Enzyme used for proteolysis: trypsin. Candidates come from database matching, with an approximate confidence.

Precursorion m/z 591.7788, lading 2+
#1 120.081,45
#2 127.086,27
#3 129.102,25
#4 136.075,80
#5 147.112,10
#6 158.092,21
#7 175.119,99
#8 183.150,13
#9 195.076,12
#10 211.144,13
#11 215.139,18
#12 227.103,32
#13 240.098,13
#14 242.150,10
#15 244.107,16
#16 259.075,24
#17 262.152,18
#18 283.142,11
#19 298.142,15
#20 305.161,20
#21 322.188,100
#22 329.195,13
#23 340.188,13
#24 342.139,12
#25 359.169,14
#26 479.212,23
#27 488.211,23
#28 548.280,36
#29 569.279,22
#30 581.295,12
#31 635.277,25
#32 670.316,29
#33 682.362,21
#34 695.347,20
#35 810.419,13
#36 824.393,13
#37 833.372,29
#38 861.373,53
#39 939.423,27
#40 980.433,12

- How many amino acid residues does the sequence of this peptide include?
  9 amino acid residues.

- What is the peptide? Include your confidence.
  SRDEFPEFR
Confidence: almost certain
Lower-ranked matches: none

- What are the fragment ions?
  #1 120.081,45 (immonium F)
#2 127.086,27 (n/a)
#3 129.102,25 (n/a)
#4 136.075,80 (n/a)
#5 147.112,10 (n/a)
#6 158.092,21 (y1-NH3)
#7 175.119,99 (y1)
#8 183.150,13 (n/a)
#9 195.076,12 (n/a)
#10 211.144,13 (n/a)
#11 215.139,18 (n/a)
#12 227.103,32 (PE internal)
#13 240.098,13 (n/a)
#14 242.150,10 (n/a)
#15 244.107,16 (n/a)
#16 259.075,24 (n/a)
#17 262.152,18 (n/a)
#18 283.142,11 (n/a)
#19 298.142,15 (n/a)
#20 305.161,20 (y2-NH3)
#21 322.188,100 (y2)
#22 329.195,13 (n/a)
#23 340.188,13 (n/a)
#24 342.139,12 (b3-NH3)
#25 359.169,14 (b3)
#26 479.212,23 (n/a)
#27 488.211,23 (b4)
#28 548.280,36 (y4)
#29 569.279,22 (n/a)
#30 581.295,12 (n/a)
#31 635.277,25 (b5)
#32 670.316,29 (n/a)
#33 682.362,21 (n/a)
#34 695.347,20 (y5)
#35 810.419,13 (n/a)
#36 824.393,13 (y6)
#37 833.372,29 (n/a)
#38 861.373,53 (b7)
#39 939.423,27 (y7)
#40 980.433,12 (n/a)

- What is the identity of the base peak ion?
  Peak at m/z 322.188, assigned y2: the last 2 residues (FR), charge 1+.